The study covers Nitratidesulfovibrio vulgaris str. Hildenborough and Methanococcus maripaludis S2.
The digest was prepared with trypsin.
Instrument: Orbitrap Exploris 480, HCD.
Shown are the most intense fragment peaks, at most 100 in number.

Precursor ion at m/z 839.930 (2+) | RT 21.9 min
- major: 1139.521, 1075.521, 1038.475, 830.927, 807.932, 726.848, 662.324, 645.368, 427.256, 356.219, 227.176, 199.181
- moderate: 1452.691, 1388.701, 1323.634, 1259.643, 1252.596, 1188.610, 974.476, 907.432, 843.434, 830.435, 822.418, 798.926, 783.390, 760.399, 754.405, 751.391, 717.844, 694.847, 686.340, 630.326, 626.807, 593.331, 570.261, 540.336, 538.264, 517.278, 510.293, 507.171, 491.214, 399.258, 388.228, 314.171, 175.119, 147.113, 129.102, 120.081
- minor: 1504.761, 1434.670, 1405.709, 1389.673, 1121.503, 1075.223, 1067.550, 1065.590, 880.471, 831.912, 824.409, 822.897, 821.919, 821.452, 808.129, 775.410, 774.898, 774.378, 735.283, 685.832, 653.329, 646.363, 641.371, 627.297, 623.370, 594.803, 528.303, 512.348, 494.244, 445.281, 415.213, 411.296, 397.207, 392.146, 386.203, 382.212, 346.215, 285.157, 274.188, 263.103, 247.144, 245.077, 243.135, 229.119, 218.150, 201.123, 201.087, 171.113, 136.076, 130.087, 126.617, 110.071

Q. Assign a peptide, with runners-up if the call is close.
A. IIEALTMM(ox)DKENVR
Confidence: confident, 98%

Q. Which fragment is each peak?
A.
175.119 y1
274.188 y2
388.228 y3
517.278 y4
645.368 y5
760.399 y6
907.432 y7
1038.475 y8
1139.521 y9
570.261 y9 2+
1252.596 y10
626.807 y10 2+
1323.634 y11
662.324 y11 2+
1452.691 y12
726.848 y12 2+
783.390 y13 2+
227.176 b2
356.219 b3
427.256 b4
540.336 b5
843.434 y7-CH4SO
974.476 y8-CH4SO
1075.521 y9-CH4SO
1121.503 y9-H2O
538.264 y9-CH4SO 2+
1188.610 y10-CH4SO
594.803 y10-CH4SO 2+
1259.643 y11-CH4SO
630.326 y11-CH4SO 2+
1434.670 y12-H2O
694.847 y12-CH4SO 2+
717.844 y12-H2O 2+
751.391 y13-CH4SO 2+
774.378 y13-H2O 2+
623.370 b6-H2O
199.181 a2
399.258 a4
512.348 a5
807.932 precursor-CH4SO 2+
830.927 precursor-H2O 2+
201.087 internal-EA
243.135 internal-IE
314.171 internal-IEA